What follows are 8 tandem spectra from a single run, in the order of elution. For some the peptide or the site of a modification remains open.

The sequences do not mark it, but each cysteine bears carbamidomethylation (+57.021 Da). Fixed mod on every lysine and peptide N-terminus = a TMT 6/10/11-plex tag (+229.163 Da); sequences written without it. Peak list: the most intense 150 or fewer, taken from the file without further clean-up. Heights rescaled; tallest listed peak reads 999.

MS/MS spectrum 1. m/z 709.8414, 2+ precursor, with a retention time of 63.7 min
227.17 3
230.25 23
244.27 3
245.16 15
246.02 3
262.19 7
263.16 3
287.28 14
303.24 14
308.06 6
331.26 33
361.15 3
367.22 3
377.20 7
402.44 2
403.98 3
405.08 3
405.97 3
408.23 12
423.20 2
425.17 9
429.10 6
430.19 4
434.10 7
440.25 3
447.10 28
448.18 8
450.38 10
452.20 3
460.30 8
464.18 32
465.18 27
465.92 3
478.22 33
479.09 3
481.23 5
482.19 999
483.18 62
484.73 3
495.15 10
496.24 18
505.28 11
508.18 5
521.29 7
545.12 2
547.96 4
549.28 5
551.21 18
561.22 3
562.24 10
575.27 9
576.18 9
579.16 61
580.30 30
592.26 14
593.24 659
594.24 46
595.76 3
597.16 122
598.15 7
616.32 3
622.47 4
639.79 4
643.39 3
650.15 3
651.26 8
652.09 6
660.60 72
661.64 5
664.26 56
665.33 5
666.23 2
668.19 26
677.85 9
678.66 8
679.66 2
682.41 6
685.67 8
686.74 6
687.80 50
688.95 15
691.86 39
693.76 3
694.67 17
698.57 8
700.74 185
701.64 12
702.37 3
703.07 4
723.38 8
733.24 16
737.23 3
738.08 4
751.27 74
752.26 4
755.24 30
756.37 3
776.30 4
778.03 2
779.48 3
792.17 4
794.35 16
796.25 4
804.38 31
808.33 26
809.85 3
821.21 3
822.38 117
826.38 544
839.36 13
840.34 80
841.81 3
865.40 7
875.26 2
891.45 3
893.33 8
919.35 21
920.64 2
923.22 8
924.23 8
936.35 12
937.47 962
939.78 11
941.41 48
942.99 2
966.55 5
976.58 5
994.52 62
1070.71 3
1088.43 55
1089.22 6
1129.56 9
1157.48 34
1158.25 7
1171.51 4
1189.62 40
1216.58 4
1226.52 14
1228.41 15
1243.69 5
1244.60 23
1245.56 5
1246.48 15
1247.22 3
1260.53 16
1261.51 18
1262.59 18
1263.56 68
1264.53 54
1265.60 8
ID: TFDASAN(deam)GYSR
How sure: 0.99
Monoisotopic mass: 1417.6677 Da | Precursor error: +0.4 ppm | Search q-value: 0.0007 | Stretches of unproven order: none
Assignments:
331.26	b1
464.18	y4-18
478.22	b2
479.09	b2+i
482.19	y4
483.18	y4+i
579.16	y5-18
593.24	b3
594.24	b3+i
597.16	y5
598.15	y5+i
664.26	b4
665.33	b4+i
668.19	y6
700.74	precursor-18^2
751.27	b5
752.26	b5+i
755.24	y7
756.37	y7+i
804.38	b6-18
808.33	y8-18
822.38	b6
826.38	y8
919.35	b7-18
937.47	b7
941.41	y9
994.52	b8
1088.43	y10
1157.48	b9
1244.60	b10
1245.56	b10+i

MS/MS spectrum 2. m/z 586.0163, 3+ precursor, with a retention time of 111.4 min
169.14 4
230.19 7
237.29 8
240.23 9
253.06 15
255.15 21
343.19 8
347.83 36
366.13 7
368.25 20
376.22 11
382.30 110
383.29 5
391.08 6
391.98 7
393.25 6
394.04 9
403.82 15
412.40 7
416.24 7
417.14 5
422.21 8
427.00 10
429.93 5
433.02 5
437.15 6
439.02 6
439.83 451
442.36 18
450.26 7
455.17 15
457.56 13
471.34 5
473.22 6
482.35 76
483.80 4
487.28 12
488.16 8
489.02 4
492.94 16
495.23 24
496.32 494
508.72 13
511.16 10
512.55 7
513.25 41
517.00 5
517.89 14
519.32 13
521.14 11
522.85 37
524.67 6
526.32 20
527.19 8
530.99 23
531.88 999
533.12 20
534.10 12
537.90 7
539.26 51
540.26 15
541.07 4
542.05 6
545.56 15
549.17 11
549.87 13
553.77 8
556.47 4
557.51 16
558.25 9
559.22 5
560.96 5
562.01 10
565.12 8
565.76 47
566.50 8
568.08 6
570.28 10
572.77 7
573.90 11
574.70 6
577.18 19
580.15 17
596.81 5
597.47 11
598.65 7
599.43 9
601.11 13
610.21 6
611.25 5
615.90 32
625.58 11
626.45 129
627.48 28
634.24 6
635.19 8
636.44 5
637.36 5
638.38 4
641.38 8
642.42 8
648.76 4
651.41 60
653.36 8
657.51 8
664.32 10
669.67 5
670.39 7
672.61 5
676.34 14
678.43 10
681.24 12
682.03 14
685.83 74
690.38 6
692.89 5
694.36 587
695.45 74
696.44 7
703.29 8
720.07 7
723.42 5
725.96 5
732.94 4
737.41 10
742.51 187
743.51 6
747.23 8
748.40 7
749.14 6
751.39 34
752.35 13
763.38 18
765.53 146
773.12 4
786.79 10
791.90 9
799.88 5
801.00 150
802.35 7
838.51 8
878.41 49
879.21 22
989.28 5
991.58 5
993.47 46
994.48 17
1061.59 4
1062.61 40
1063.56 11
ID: IVAIHDLAPAASLVH
How sure: 0.99
Monoisotopic mass: 1755.0246 Da | Precursor error: +1.4 ppm | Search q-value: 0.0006 | Stretches of unproven order: I1-A3, D6-L7, P9-A10, S12-L13
Assignments:
255.15	y2
347.83	y7^2
382.30	b5^2
439.83	y9^2 or b6^2
495.23	b3-18
496.32	b7^2
513.25	b3
522.85	b8-18^2
526.32	y5
527.19	y5+i
531.88	b8^2
565.76	y11^2
615.90	b10^2
626.45	b4
627.48	b4+i
651.41	b11^2
685.83	b12-18^2
694.36	y7
695.45	y7+i
742.51	b13-18^2
751.39	b13^2
765.53	y8
801.00	b14^2
993.47	y10
994.48	y10+i
1062.61	b8
1063.56	b8+i

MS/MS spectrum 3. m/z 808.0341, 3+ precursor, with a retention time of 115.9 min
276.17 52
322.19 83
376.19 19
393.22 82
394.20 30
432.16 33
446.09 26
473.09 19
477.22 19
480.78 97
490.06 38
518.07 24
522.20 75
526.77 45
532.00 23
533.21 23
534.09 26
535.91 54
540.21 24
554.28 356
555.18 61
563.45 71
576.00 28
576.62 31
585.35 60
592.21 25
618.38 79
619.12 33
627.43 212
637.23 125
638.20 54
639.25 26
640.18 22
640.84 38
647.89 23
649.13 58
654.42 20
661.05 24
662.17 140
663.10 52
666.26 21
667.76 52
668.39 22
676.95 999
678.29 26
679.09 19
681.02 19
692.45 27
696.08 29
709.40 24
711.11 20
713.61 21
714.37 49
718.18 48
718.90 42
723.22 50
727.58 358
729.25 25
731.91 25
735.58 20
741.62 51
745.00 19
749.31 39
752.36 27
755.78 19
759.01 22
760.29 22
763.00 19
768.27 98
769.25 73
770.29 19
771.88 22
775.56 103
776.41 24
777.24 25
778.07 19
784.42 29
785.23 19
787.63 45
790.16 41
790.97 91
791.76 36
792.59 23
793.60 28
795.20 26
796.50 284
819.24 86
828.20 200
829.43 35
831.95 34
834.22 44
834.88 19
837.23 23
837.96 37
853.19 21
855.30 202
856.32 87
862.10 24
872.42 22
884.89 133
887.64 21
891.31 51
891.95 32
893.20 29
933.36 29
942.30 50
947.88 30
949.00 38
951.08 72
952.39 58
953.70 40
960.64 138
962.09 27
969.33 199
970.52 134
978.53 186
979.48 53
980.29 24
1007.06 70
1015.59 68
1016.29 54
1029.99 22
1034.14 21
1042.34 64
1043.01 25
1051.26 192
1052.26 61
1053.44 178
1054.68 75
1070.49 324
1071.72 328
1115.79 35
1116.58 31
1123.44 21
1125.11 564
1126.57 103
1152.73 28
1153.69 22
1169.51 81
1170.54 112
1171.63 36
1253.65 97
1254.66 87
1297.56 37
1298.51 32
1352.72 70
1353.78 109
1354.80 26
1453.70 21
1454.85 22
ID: MATEN(deam)GGSFQVTNSMDEAFR
How sure: 0.90
Monoisotopic mass: 2421.0780 Da | Precursor error: +1.0 ppm | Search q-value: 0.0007 | Stretches of unproven order: M1-A2, T3-E4, F19-R20
Assignments:
322.19	y2
393.22	y3
394.20	y3+i
432.16	b2
522.20	y4
627.43	b10^2
637.23	y5
638.20	y5+i
662.17	b4
663.10	b4+i
676.95	b11^2
727.58	b12^2
768.27	y6
775.56	b13-18^2
777.24	b5
828.20	b14^2
855.30	y7
856.32	y7+i
891.31	b7
969.33	y8
970.52	y8+i
978.53	b8
979.48	b8+i
1051.26	b18^2
1053.44	y9-17
1070.49	y9
1169.51	y10
1253.65	b10
1254.66	b10+i
1297.56	y11
1298.51	y11+i
1352.72	b11
1453.70	b12
1454.85	b12+i

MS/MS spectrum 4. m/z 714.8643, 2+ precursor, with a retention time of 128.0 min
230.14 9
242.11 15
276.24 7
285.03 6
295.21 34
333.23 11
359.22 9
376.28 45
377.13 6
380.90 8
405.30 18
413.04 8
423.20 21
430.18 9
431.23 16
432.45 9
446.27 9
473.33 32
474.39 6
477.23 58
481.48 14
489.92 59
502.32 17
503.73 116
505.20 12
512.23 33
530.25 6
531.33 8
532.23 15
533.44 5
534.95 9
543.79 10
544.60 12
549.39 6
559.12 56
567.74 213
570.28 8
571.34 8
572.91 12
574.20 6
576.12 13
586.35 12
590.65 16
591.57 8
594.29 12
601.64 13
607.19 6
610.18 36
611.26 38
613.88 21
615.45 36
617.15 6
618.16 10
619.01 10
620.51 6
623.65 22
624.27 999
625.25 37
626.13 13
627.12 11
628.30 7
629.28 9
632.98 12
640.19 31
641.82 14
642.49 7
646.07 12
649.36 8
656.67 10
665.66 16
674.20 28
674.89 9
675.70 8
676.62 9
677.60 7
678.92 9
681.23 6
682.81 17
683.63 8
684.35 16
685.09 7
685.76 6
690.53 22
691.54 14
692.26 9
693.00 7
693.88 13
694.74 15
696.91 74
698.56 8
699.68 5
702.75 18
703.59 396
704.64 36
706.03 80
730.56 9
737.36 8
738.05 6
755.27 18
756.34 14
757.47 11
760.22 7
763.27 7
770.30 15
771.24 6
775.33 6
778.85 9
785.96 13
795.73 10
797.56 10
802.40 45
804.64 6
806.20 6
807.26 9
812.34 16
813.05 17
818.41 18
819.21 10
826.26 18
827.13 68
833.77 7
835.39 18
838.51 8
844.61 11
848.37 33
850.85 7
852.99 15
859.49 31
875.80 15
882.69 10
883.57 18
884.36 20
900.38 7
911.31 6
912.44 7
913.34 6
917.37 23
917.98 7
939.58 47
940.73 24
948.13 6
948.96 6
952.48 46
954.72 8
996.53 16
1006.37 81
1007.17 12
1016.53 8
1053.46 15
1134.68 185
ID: ESLDQGFQIY
How sure: 0.80
Assignments:
295.21	y2
423.20	y3
559.12	b3
610.18	y5-17
674.20	b4
706.03	precursor-18^2
802.40	b5
859.49	b6
1006.37	b7
1134.68	b8

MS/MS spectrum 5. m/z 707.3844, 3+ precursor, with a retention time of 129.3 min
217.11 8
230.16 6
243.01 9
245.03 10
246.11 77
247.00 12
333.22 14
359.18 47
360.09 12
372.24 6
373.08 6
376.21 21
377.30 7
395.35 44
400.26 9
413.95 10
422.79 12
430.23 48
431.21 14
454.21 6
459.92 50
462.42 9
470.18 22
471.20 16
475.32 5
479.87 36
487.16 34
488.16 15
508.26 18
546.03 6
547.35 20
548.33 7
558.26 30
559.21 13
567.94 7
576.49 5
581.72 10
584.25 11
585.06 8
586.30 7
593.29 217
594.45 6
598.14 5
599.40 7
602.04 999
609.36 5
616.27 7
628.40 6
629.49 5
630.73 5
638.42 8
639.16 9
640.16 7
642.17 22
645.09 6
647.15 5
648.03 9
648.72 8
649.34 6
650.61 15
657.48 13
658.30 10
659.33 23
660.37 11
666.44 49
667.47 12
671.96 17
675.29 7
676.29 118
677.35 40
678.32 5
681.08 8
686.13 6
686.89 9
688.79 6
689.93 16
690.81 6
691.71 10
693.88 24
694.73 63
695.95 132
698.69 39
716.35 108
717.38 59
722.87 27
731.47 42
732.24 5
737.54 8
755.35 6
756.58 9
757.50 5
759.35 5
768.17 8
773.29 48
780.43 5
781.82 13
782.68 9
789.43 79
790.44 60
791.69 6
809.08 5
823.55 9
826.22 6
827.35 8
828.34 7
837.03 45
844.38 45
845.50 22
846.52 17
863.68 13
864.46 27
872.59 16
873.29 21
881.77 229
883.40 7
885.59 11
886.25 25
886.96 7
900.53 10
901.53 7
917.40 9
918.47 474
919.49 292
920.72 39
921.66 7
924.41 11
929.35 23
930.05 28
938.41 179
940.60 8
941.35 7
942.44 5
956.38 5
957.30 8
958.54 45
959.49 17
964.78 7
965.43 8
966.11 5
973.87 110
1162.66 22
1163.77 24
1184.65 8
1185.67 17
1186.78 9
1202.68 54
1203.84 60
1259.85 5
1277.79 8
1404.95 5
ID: GIFEIEPFNQGTQAIAR
How sure: 0.99
Monoisotopic mass: 2119.1265 Da | Precursor error: +2.3 ppm | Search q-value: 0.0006 | Stretches of unproven order: G1-E4, P7-F8
Assignments:
246.11	y2
359.18	y3
360.09	y3+i
430.23	y4
431.21	y4+i
479.87	y9^2
558.26	y5
559.21	y5+i
593.29	y11-17^2 or y11-18^2
602.04	y11^2
659.33	y6
660.37	y6+i
666.44	y12^2
676.29	b4
677.35	b4+i
693.88	b10-18^2
716.35	y7
717.38	y7+i
731.47	b11^2
789.43	b5
837.03	b13-18^2
844.38	y8
845.50	y8+i
881.77	b14^2
918.47	b6
919.49	b6+i
938.41	b15^2
958.54	y9
959.49	y9+i
973.87	b16^2
1162.66	b8
1202.68	y11

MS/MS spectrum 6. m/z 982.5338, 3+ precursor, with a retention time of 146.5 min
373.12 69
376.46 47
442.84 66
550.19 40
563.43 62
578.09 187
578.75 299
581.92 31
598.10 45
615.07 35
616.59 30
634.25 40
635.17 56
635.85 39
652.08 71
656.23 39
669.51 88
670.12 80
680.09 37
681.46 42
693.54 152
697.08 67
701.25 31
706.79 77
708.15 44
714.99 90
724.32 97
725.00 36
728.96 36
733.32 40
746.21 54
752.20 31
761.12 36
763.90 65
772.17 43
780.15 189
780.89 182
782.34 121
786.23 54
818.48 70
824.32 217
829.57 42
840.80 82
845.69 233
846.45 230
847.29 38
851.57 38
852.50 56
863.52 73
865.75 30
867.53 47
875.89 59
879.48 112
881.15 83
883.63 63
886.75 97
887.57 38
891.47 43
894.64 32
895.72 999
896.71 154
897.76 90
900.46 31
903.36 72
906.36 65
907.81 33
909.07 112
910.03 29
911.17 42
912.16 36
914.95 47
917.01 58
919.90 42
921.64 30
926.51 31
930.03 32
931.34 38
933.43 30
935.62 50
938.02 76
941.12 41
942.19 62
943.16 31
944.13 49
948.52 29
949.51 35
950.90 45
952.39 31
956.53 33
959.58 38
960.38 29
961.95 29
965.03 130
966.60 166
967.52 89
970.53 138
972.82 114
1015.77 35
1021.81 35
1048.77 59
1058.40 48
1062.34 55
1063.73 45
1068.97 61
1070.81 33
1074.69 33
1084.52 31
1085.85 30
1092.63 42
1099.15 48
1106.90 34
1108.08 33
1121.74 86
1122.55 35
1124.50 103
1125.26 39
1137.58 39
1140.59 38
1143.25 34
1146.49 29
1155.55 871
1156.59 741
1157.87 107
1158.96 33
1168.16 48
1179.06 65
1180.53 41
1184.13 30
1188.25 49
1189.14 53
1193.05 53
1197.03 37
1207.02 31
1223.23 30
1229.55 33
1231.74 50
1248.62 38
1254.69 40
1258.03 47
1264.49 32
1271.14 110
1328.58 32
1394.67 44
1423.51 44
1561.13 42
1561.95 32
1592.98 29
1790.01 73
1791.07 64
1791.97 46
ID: ALLAAPLSPPAASGIMVPPDPDAPQYR isolated at M+1
How sure: 0.99
Monoisotopic mass: 2943.5731 Da | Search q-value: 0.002 | Stretches of unproven order: A1-A5, P6-L7, P10-A11, A12-G14, P19-D22, P24-R27
Assignments:
563.43	y4
578.75	y10^2
634.25	y5
669.51	b5
693.54	y12^2
714.99	b14-18^2
724.32	b14^2
780.89	b15^2
879.48	b7
886.75	b17-18^2
895.72	b17^2
966.60	b8
967.52	b8+i
1058.40	y9
1063.73	b9
1155.55	y10
1156.59	y10+i
1231.74	b11
1254.69	y11
1790.01	b17
1791.07	b17+i

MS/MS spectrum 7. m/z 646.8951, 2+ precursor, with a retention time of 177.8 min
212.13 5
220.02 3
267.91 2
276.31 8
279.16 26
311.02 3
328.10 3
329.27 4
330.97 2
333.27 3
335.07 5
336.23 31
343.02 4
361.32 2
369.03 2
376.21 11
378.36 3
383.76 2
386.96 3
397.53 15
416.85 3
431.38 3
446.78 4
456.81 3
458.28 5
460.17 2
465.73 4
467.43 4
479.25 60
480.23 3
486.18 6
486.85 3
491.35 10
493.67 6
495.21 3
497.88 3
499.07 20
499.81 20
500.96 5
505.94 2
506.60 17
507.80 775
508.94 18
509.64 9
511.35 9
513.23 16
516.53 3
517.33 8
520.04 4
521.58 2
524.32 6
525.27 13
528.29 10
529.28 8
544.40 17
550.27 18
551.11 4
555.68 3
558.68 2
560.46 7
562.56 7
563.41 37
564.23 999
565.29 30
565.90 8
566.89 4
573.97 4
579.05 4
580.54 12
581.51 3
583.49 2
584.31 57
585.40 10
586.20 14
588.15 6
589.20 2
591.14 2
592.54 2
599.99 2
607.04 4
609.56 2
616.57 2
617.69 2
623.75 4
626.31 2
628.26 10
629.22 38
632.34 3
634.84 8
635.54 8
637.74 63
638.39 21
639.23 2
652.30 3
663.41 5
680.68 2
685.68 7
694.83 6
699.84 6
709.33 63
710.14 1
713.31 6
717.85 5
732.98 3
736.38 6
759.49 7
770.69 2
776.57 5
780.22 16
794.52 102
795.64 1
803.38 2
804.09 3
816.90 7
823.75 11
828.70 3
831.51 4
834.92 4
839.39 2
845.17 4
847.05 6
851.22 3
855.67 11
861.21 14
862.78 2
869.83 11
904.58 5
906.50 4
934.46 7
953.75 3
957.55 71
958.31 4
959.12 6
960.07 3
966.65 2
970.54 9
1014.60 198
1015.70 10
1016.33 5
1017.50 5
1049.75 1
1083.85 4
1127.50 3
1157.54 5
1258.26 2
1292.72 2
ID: VIAAPLYGLF
How sure: 0.99
Monoisotopic mass: 1291.7743 Da | Precursor error: +1.0 ppm | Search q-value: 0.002 | Stretches of unproven order: V1-A4, P5-L6, L9-F10
Assignments:
279.16	y2
336.23	y3
584.31	b4
585.40	b4+i
637.74	precursor-18^2
709.33	y6
710.14	y6+i
794.52	b6
795.64	b6+i
957.55	b7
1014.60	b8
1015.70	b8+i

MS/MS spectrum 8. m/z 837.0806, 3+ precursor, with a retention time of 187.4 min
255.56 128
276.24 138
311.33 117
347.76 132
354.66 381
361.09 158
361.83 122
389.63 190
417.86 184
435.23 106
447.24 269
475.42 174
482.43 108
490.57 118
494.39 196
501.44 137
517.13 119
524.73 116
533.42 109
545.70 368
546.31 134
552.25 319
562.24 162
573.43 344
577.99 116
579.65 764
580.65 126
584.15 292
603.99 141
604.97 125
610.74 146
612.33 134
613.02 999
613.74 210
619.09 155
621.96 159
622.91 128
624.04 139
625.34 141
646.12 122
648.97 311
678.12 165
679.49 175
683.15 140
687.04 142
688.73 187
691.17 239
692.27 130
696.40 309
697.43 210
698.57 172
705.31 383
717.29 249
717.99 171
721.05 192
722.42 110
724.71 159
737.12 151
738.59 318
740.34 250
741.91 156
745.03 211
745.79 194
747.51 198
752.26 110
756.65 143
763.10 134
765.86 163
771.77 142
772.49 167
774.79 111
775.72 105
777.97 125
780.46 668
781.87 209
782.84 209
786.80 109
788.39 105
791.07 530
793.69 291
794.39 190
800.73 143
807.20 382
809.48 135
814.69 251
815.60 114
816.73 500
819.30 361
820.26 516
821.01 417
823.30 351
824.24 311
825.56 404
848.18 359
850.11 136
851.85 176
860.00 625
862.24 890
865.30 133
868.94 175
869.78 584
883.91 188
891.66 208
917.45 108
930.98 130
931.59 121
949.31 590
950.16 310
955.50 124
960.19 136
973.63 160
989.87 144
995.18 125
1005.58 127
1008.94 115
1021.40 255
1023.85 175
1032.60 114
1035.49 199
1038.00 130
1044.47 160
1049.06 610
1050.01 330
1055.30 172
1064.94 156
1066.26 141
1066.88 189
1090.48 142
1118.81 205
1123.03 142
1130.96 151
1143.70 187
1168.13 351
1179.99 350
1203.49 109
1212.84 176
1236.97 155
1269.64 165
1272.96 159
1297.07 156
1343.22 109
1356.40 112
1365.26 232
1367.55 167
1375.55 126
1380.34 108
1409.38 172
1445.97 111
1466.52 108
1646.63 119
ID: TLSFSENGFYLASASNDNSVR isolated at M+1
How sure: 0.60
Runners-up: TLSFSEN(deam)GFYLASASNDNSVR, probability 0.05
Assignments (top candidate):
361.09	y3
648.97	y12^2
722.42	y13^2
745.03	b11^2
780.46	b12^2
791.07	y7
862.24	y8
949.31	y9
950.16	y9+i
960.19	b16^2
1375.55	b10
1646.63	b13

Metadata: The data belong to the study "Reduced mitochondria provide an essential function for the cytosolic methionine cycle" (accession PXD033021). Source species: Paratrimastix pyriformis. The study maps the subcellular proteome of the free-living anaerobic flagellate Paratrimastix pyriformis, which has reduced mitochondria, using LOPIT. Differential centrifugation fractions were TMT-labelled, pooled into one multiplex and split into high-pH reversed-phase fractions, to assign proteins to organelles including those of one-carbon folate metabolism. Experimental condition: material: cells; tmt channels: differential centrifugation subcellular fractions (LOPIT). Enzymatic digestion was performed using trypsin. Acquisition details: instrument Orbitrap Fusion, fragmentation CID. Fragments were measured at unit resolution, so match them within 0.5 m/z.